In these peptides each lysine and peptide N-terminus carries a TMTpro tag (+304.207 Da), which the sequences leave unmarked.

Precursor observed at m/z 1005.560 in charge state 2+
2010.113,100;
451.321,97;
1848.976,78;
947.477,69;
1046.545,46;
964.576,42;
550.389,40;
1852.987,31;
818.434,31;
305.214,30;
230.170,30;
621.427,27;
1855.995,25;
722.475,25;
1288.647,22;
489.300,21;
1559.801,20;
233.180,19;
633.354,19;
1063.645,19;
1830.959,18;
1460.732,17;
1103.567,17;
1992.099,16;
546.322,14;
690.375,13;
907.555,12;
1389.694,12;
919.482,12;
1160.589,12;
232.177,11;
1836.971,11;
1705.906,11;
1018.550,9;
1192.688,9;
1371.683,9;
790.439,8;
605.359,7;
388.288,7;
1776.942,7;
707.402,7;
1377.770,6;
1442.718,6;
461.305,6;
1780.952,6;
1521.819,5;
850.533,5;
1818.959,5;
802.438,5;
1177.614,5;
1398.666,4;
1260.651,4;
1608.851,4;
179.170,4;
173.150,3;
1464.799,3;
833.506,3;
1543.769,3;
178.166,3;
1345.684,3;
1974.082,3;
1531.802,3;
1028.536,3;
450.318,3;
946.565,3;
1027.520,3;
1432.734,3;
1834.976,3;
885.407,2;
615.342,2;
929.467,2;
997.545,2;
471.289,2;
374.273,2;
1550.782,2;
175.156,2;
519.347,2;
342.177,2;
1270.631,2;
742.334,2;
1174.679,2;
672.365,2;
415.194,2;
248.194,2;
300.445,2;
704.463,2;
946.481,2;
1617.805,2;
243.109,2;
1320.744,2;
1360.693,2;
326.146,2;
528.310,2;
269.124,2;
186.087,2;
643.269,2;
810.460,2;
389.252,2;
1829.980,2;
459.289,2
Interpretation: PSGSGQEVGGQTAVK (confidence 0.99)
Mods: only the fixed ones; Source protein: Xin actin-binding repeat-containing protein 1 (XIRP1, Q702N8); Position in protein: 1596-1610; Protein's organism: Homo sapiens; Precursor neutral mass: 2009.105 Da; Stretches of unproven order: none
Fragment ions: precursor = 2010.11, y1 = 451.32, b7 = 947.48, b8 = 1046.55, y7 = 964.58, y2 = 550.39, b6 = 818.43, whole tag = 305.21, y3 = 621.43, y4 = 722.48, b11 = 1288.65, b2 = 489.30, b14 = 1559.80, b4 = 633.35, y8 = 1063.65, b13 = 1460.73, b9 = 1103.57, b3 = 546.32, b5 = 690.38, y6 = 907.56, b12 = 1389.69, a7 = 919.48, b10 = 1160.59, a8 = 1018.55, y9 = 1192.69, b12-H2O = 1371.68, a6 = 790.44, a4 = 605.36, y11 = 1377.77, b13-H2O = 1442.72, a2 = 461.31, y13 = 1521.82, y5 = 850.53, a11 = 1260.65, y14 = 1608.85, y12 = 1464.80, y5-NH3 = 833.51, a14 = 1531.80, b8-H2O = 1028.54, y7-H2O = 946.57, a13 = 1432.73, b4-H2O = 615.34, b7-H2O = 929.47, b2-H2O = 471.29, a1 = 374.27, internal VGGQ = 342.18, b11-H2O = 1270.63, y9-H2O = 1174.68, b5-H2O = 672.37, y4-H2O = 704.46, internal GGQ = 243.11, y10 = 1320.74, b3-H2O = 528.31, internal GQ = 186.09

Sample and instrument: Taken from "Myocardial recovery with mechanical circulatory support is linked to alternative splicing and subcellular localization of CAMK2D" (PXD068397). The sample under study is from Homo sapiens. The enzyme used for digestion was trypsin. Data were collected on Q Exactive HF-X. These are deconvoluted peaks, so an ion of higher charge, the precursor included, can appear at its 1+ m/z.